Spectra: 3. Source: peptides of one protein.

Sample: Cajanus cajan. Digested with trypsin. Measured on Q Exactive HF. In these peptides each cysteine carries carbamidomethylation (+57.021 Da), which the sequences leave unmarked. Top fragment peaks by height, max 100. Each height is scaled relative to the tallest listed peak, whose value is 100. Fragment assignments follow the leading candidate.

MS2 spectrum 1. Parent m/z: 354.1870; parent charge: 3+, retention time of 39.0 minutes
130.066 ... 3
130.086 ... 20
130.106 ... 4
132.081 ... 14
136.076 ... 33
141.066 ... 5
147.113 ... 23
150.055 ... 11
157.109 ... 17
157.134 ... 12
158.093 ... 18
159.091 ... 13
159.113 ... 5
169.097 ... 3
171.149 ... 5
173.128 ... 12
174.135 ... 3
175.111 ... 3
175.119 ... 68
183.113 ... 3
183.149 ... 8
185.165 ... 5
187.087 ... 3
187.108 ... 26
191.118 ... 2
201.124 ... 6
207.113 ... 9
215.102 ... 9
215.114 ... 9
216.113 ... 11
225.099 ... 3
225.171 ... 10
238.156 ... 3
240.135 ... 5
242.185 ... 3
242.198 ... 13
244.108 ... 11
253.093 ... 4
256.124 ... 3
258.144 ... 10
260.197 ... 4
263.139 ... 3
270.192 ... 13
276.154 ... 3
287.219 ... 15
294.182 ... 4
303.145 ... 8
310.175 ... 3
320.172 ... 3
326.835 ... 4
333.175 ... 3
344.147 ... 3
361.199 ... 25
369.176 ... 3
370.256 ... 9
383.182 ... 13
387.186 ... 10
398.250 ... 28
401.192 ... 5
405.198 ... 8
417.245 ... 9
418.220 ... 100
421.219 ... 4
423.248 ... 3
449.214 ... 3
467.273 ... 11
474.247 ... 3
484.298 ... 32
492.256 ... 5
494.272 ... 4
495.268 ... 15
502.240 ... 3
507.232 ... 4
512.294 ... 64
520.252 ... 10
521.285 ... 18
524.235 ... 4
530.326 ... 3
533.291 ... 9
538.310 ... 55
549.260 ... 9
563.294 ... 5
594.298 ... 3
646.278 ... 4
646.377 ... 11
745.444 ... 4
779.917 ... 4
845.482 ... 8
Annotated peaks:
157.109 → y1-H2O
158.093 → y1-NH3
159.091 → immonium W
175.119 → y1
191.118 → b3-NH3(2+)
242.198 → a2
270.192 → b2
361.199 → y2
370.256 → a3
398.250 → b3
401.192 → y3-NH3
418.220 → y3
484.298 → a4
495.268 → b4-NH3
512.294 → b4
549.260 → y4
646.278 → y5-NH3
Sequence: RIQNMGWR [very strong]
Probably co-isolated: VVDVLKEEK, 3+, precursor 353.54. Ions: y1 147.113, y2 276.154, y3 405.198, y4 533.291, y5 646.377, y6 745.444

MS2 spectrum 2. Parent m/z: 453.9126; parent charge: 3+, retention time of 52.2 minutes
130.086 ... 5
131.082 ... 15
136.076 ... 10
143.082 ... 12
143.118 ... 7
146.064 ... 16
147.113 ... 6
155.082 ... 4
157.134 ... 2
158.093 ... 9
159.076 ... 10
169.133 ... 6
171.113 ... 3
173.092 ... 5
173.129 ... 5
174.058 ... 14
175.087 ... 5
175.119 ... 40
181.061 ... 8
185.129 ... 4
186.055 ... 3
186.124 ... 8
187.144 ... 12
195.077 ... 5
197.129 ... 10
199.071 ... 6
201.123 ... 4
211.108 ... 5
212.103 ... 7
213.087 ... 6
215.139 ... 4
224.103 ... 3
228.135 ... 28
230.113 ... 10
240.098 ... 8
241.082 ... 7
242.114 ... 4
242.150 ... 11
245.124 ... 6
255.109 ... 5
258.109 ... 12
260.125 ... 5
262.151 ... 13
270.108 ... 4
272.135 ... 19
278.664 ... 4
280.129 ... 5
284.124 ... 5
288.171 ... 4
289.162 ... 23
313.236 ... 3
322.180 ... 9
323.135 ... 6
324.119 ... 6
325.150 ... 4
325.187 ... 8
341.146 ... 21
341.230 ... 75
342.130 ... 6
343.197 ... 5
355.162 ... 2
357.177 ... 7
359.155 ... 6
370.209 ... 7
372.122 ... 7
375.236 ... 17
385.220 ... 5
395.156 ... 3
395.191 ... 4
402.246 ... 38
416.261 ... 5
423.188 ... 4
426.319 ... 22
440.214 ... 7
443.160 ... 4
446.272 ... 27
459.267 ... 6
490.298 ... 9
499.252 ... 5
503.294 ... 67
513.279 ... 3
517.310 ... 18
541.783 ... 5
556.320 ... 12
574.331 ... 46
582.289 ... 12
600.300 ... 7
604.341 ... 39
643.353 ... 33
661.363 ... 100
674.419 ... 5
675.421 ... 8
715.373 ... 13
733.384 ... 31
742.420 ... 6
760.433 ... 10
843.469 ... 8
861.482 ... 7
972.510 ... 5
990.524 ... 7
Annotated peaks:
131.082 → int. SA-CO
143.082 → b2
143.118 → int. AV-CO
155.082 → int. AT-H2O
158.093 → y1-NH3
159.076 → int. SA
171.113 → int. AV
173.092 → int. AT
173.129 → int. TV-CO
175.119 → y1
187.144 → int. TL-CO
197.129 → int. TL-H2O
201.123 → int. TV
215.139 → int. TL
228.135 → int. VQ
230.113 → int. QE-CO
240.098 → int. QE-H2O
242.114 → int. SAT-H2O
242.150 → b3
258.109 → int. QE
260.125 → int. SAT
272.135 → y2-NH3
278.664 → y5-H2O(2+)
289.162 → y2
322.180 → y6-H2O(2+)
341.146 → int. QET-H2O
357.177 → int. VQE
359.155 → int. QET
370.209 → b4
385.220 → y3-NH3
402.246 → y3
499.252 → b5
503.294 → y4
556.320 → y5-H2O
574.331 → y5
582.289 → b6-H2O
600.300 → b6
643.353 → y6-H2O
661.363 → y6
742.420 → y7-H2O
760.433 → y7
843.469 → y8-H2O
861.482 → y8
972.510 → y9-H2O
990.524 → y9
Sequence: AAVQETVSATLNR [very strong]

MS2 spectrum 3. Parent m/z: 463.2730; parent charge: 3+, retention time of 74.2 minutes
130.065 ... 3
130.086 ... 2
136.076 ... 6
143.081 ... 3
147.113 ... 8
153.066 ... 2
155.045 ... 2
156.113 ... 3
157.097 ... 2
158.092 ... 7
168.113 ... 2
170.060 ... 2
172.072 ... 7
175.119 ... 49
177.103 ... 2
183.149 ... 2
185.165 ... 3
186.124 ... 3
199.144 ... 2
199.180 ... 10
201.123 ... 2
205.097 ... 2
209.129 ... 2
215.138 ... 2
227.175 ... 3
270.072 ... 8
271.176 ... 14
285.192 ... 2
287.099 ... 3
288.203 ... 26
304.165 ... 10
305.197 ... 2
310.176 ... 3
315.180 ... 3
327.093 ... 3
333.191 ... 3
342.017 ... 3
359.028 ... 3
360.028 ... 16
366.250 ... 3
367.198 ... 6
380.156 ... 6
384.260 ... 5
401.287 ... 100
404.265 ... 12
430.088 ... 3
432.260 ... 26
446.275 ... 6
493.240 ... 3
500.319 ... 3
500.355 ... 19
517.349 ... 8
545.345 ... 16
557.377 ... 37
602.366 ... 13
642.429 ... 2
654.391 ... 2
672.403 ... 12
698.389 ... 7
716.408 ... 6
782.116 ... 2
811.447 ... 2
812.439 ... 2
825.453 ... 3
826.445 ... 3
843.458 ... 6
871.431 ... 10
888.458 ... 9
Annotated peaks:
157.097 → int. GV
158.092 → y1-NH3
168.113 → b2-H2O
172.072 → int. GN
175.119 → y1
177.103 → int. GF-CO
186.124 → b2
199.180 → int. LL-CO
205.097 → int. GF
227.175 → int. LL
271.176 → y2-NH3
287.099 → int. GND
288.203 → y2
304.165 → int. GFV
305.197 → a3
315.180 → b3-H2O
333.191 → b3
384.260 → y3-NH3
401.287 → y3
404.265 → a4
432.260 → b4
500.355 → y4
517.349 → a5
545.345 → b5
557.377 → y5
602.366 → b6
654.391 → y6-H2O
672.403 → y6
716.408 → b7
825.453 → y8-H2O
826.445 → y8-NH3
871.431 → b9-NH3
888.458 → b9
Sequence: KGFVLGNDGVLLR [very strong]

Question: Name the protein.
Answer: Photosystem II stability/assembly factor (KK1_022022, A0A151TMX0).

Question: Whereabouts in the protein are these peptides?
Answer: AAVQETVSATLNR (212-224), RIQNMGWR (281-288), KGFVLGNDGVLLR (379-391).

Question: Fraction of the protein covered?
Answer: 34 of 394 residues; coverage 9%.